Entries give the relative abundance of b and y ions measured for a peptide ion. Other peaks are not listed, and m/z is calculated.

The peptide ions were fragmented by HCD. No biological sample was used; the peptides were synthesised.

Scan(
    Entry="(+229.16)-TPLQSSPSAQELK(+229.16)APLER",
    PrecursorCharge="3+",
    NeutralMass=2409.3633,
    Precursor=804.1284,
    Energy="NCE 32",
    mz_values=[331.218, 1040.584, 175.119, 784.454, 528.342, 514.298, 843.477, 871.486, 585.336, 1118.633, 913.525, 949.043, 541.355, 669.413, 827.970, 756.445, 935.515, 471.800, 592.864, 656.893, 692.411, 942.593, 304.162, 992.057, 1055.677, 1098.599, 1184.720, 735.927, 1027.562, 1312.779, 1355.700, 1567.901, 417.246, 1054.112],
    intensity_values=[1.00, 0.59, 0.32, 0.31, 0.20, 0.19, 0.17, 0.16, 0.14, 0.12, 0.11, 0.11, 0.10, 0.10, 0.08, 0.07, 0.07, 0.04, 0.04, 0.04, 0.04, 0.04, 0.03, 0.03, 0.03, 0.03, 0.03, 0.02, 0.02, 0.02, 0.02, 0.02, 0.01, 0.01],
    annotation=["b1", "y17²⁺", "y1", "y12²⁺", "y7²⁺", "y4", "b6", "y14²⁺", "y5", "b17²⁺", "b13²⁺", "b14²⁺", "b3", "b4", "y13²⁺", "b5", "y15²⁺", "y6²⁺", "y8²⁺", "y9²⁺", "y10²⁺", "y6", "y2", "y16²⁺", "y7", "b9", "y8", "y11²⁺", "b8", "y9", "b11", "y12", "y3", "b16²⁺"]
)

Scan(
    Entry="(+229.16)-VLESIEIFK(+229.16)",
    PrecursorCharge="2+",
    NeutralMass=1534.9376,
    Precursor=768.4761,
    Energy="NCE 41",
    mz_values=[329.239, 376.276, 523.344, 571.365, 658.397, 900.524, 442.323, 636.428, 765.471, 771.481, 965.587, 1013.608, 1207.714, 1094.630, 878.555, 1160.676],
    intensity_values=[1.00, 0.54, 0.51, 0.48, 0.47, 0.46, 0.40, 0.26, 0.18, 0.18, 0.11, 0.11, 0.08, 0.07, 0.06, 0.03],
    annotation=["b1", "y1", "y2", "b3", "b4", "b6", "b2", "y3", "y4", "b5", "y6", "b7", "y8", "y7", "y5", "b8"]
)

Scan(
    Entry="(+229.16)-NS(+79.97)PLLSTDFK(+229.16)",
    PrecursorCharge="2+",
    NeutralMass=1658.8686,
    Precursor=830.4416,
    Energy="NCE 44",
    mz_values=[523.344, 344.213, 376.276, 826.451, 638.371, 739.419, 939.535, 1149.672, 511.211, 721.348, 1052.619],
    intensity_values=[1.00, 0.99, 0.60, 0.24, 0.16, 0.13, 0.08, 0.08, 0.07, 0.03, 0.02],
    annotation=["y2", "b1", "y1", "y5", "y3", "y4", "y6", "y8", "b2", "b4", "y7"]
)

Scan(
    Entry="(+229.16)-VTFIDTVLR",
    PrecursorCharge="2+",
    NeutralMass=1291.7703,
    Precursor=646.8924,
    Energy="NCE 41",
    mz_values=[488.319, 175.119, 805.466, 577.355, 329.239, 964.546, 906.513, 430.286, 690.439, 863.499, 288.203, 603.346, 387.271, 716.430, 1005.582],
    intensity_values=[1.00, 0.82, 0.73, 0.44, 0.38, 0.36, 0.32, 0.24, 0.20, 0.14, 0.10, 0.08, 0.06, 0.06, 0.06],
    annotation=["y4", "y1", "b5", "b3", "b1", "y8", "b6", "b2", "b4", "y7", "y2", "y5", "y3", "y6", "b7"]
)

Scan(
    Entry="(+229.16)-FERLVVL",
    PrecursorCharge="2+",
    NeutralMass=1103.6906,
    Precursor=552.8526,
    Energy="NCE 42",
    mz_values=[437.771, 506.281, 377.239, 388.237, 231.170, 599.424, 132.102, 728.466, 487.305, 662.382, 874.535, 775.466],
    intensity_values=[1.00, 0.96, 0.89, 0.79, 0.64, 0.50, 0.39, 0.25, 0.21, 0.14, 0.14, 0.11],
    annotation=["b5²⁺", "b2", "b1", "b4²⁺", "y2", "y5", "y1", "y6", "b6²⁺", "b3", "b5", "b4"]
)

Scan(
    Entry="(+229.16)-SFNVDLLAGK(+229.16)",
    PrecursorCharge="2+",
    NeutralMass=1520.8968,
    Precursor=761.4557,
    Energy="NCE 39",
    mz_values=[792.409, 433.297, 504.334, 317.202, 578.314, 730.502, 617.418, 376.276, 905.493, 464.271, 845.529, 1018.577, 677.382, 1089.614, 944.598, 1058.641, 1205.709, 1146.636],
    intensity_values=[1.00, 0.83, 0.79, 0.72, 0.62, 0.48, 0.38, 0.37, 0.36, 0.32, 0.25, 0.24, 0.20, 0.13, 0.08, 0.08, 0.06, 0.04],
    annotation=["b5", "y2", "y3", "b1", "b3", "y5", "y4", "y1", "b6", "b2", "y6", "b7", "b4", "b8", "y7", "y8", "y9", "b9"]
)